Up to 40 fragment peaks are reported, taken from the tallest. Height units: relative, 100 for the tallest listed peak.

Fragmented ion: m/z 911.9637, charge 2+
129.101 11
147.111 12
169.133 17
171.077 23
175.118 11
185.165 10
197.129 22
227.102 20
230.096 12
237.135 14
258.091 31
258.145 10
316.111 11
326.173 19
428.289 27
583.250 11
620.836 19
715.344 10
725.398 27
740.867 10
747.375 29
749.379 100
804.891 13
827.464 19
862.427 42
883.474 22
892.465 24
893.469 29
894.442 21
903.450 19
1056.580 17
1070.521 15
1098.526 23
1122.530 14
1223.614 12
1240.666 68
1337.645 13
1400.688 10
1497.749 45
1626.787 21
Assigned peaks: no assignments
Assignment: none found
Measured neutral mass: 1821.913 Da

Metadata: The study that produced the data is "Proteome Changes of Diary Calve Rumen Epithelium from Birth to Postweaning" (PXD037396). The sample was prepared from Bos taurus. The sample: strain: Holstein; material: rumen epithelium. Digestion enzyme: trypsin. Mass spectrometer: Q Exactive HF. Fragmentation method: HCD.